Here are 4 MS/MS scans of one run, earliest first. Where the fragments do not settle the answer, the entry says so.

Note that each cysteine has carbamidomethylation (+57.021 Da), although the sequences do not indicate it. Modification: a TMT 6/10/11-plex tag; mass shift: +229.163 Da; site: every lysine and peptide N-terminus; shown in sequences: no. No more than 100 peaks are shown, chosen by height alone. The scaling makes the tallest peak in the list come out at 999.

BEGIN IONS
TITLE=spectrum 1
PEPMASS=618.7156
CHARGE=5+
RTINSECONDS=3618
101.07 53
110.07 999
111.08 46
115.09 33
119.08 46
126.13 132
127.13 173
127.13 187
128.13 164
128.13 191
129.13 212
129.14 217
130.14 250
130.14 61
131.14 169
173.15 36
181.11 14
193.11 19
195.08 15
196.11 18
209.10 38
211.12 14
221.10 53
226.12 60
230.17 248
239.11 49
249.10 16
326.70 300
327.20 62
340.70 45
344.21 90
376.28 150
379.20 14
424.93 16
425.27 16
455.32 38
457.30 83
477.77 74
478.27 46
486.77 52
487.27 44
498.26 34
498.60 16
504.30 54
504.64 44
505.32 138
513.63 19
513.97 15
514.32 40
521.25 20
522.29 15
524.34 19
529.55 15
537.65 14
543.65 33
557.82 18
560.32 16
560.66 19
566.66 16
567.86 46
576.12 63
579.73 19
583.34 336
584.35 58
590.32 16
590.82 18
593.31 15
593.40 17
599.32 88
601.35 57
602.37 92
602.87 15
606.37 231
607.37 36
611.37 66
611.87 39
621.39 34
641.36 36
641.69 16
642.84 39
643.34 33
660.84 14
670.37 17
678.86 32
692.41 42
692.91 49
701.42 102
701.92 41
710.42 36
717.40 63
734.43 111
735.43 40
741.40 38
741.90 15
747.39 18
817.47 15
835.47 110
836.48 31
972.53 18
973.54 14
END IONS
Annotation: 376.28 [y1+]; 505.32 [y2+]; 606.37 [y3+]; 734.43 [y4+]; 835.47 [y5+]; 972.53 [y6+]; 486.77 [y6++]; 599.32 [y8++]; 344.21 [b1+]; 457.30 [b2+]; 514.32 [b3+]; 717.40 [y4-NH3+]; 817.47 [y5-H2O+]; 477.77 [y6-H2O++]; 590.32 [y8-H2O++]; 583.34 [b4-H3PO4+]; 567.86 [b7-H3PO4++]; 611.37 [b8-H3PO4++]; 710.42 [b10-H3PO4++]; 181.11 [int. HA-CO]; 209.10 [int. HA]; 211.12 [int. TH-CO]; 221.10 [int. TH-H2O]; 226.12 [int. PQ]; 239.11 [int. TH]; 455.32 [int. PK]; 101.07 [imm. Q]; 110.07 [imm. H]; 230.17 [tag ion]; 126.13 [tag reporter]; 127.13 [tag reporter]; 127.13 [tag reporter]; 128.13 [tag reporter]; 128.13 [tag reporter]; 129.13 [tag reporter]; 129.14 [tag reporter]; 130.14 [tag reporter]; 130.14 [tag reporter]; 131.14 [tag reporter]; 111.08 [imm. H iso1]; 478.27 [y6-H2O++ iso1]; 487.27 [y6++ iso1]; 584.35 [b4-H3PO4+ iso1]; 590.82 [y8-H2O++ iso1]; 607.37 [y3+ iso1]; 611.87 [b8-H3PO4++ iso1]; 735.43 [y4+ iso1]; 836.48 [y5+ iso1]; 973.54 [y6+ iso1]
Rank 1: NLGS[Phospho]PPKSPTHAS[Phospho]PQHTQTEK
Match confidence: 70%
Other possibilities: NLGSPPKS[Phospho]PTHAS[Phospho]PQHTQTEK (confidence 25%)
Positional isomers that this scan does not fully resolve.

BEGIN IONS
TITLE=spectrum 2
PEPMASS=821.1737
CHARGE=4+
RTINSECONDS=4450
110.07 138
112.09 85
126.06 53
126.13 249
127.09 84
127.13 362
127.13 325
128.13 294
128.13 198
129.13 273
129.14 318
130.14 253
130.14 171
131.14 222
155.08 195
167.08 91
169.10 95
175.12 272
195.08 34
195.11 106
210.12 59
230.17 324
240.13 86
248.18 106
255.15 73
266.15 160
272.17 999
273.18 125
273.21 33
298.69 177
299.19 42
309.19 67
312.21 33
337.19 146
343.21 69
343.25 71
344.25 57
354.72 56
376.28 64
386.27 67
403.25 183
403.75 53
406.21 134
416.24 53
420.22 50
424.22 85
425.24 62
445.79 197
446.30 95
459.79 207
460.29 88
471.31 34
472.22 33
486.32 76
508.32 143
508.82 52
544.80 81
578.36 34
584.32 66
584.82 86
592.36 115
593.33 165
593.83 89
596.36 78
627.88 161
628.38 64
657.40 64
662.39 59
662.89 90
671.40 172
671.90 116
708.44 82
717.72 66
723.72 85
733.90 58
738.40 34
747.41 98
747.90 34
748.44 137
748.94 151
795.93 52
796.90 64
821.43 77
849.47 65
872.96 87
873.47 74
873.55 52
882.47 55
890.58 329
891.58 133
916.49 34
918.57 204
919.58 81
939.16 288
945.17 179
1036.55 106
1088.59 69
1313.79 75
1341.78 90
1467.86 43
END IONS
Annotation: 175.12 [y1+]; 272.17 [y2+]; 343.21 [y3+]; 596.36 [y5+]; 298.69 [y5++]; 386.27 [b1+]; 708.44 [b5+]; 354.72 [b5++]; 403.25 [b6++]; 918.57 [b7+]; 459.79 [b7++]; 508.32 [b8++]; 592.36 [b10++]; 627.88 [b11++]; 1341.78 [b12+]; 671.40 [b12++]; 748.44 [b14++]; 255.15 [y2-NH3+]; 849.47 [y8-H3PO4+]; 425.24 [y8-H3PO4++]; 1088.59 [y11-H3PO4+]; 544.80 [y11-H3PO4++]; 593.33 [y12-H3PO4++]; 662.39 [b12-H2O++]; 890.58 [a7+]; 1313.79 [a12+]; 127.09 [int. PG-CO]; 155.08 [int. PG]; 169.10 [int. AP]; 195.11 [int. PP]; 240.13 [int. PAA]; 266.15 [int. APP]; 337.19 [int. PPAA]; 420.22 [int. PGPPA]; 424.22 [int. PPAAS]; 112.09 [imm. R-NH3]; 230.17 [tag ion]; 126.13 [tag reporter]; 127.13 [tag reporter]; 127.13 [tag reporter]; 128.13 [tag reporter]; 128.13 [tag reporter]; 129.13 [tag reporter]; 129.14 [tag reporter]; 130.14 [tag reporter]; 130.14 [tag reporter]; 131.14 [tag reporter]; 273.18 [y2+ iso1]; 299.19 [y5++ iso1]; 403.75 [b6++ iso1]; 460.29 [b7++ iso1]; 508.82 [b8++ iso1]; 593.83 [y12-H3PO4++ iso1]; 628.38 [b11++ iso1]; 662.89 [b12-H2O++ iso1]; 671.90 [b12++ iso1]; 748.94 [b14++ iso1]; 891.58 [a7+ iso1]; 919.58 [b7+ iso1]
Rank 1: RAPPGPLPPAASPGPPAAS[Phospho]PPAAPSS[Phospho]PRAPR
Match confidence: 90%
Other possibilities: RAPPGPLPPAASPGPPAAS[Phospho]PPAAPS[Phospho]SPRAPR (confidence 5%)
Positional isomers that this scan does not fully resolve.
Chemical formula: C137[13C]4H228N41[15N]O44P2 | Monoisotopic mass: 3280.6474 Da

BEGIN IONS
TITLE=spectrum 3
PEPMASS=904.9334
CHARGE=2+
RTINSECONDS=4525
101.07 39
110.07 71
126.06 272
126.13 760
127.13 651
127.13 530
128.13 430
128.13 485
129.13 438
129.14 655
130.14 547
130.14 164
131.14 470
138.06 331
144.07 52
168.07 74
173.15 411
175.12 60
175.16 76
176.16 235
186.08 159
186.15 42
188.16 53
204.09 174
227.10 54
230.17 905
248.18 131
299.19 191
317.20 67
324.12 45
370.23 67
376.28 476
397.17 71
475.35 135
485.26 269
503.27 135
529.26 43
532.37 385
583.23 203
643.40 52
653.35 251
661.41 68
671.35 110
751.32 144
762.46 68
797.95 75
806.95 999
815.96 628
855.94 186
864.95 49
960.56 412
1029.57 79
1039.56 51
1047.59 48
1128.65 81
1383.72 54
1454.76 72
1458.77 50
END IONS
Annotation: 376.28 [y1+]; 475.35 [y2+]; 532.37 [y3+]; 661.41 [y4+]; 762.46 [y5+]; 960.56 [y7+]; 397.17 [b1+]; 583.23 [b3+]; 643.40 [y4-H2O+]; 1029.57 [y8-H3PO4+]; 1128.65 [y9-H3PO4+]; 370.23 [b2-H3PO4+]; 485.26 [b3-H3PO4+]; 751.32 [b5-H3PO4+]; 855.94 [p-H3PO4++]; 230.17 [tag ion]; 126.13 [tag reporter]; 127.13 [tag reporter]; 127.13 [tag reporter]; 128.13 [tag reporter]; 128.13 [tag reporter]; 129.13 [tag reporter]; 129.14 [tag reporter]; 130.14 [tag reporter]; 130.14 [tag reporter]; 131.14 [tag reporter]
Rank 1: S[Phospho]ADVS[Phospho]PTTEGVK
Match confidence: 99%
Other possibilities: none
Chemical formula: C65[13C]8H125N15[15N]2O31P2 | Monoisotopic mass: 1807.8412 Da

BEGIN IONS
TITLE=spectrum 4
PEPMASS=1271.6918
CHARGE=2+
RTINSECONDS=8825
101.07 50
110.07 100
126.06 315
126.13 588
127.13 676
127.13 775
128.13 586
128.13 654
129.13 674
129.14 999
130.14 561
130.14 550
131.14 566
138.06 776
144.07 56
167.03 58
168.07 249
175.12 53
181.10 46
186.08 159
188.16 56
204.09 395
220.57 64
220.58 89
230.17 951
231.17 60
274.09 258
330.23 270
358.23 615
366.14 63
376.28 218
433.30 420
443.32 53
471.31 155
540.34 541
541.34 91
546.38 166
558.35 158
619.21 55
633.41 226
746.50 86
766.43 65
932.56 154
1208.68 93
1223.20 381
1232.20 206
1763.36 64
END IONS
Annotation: 376.28 [y1+]; 433.30 [y2+]; 546.38 [y3+]; 633.41 [y4+]; 746.50 [y5+]; 932.56 [y7+]; 358.23 [b1+]; 471.31 [b2+]; 540.34 [b3-H3PO4+]; 766.43 [b5-H3PO4+]; 330.23 [a1+]; 443.32 [a2+]; 101.07 [imm. Q]; 230.17 [tag ion]; 126.13 [tag reporter]; 127.13 [tag reporter]; 127.13 [tag reporter]; 128.13 [tag reporter]; 128.13 [tag reporter]; 129.13 [tag reporter]; 129.14 [tag reporter]; 130.14 [tag reporter]; 130.14 [tag reporter]; 131.14 [tag reporter]; 231.17 [tag ion iso1]; 541.34 [b3-H3PO4+ iso1]
Rank 1: QLS[Phospho]PESLGTLQFGELSLGK
Match confidence: 70%
Other possibilities: QLSPES[Phospho]LGTLQFGELSLGK (confidence 25%)
Positional isomers that this scan does not fully resolve.

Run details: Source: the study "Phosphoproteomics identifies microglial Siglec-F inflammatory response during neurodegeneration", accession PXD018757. The biological source of the sample is Mus musculus. The proteins had been digested by trypsin. Fragmentation mode: HCD.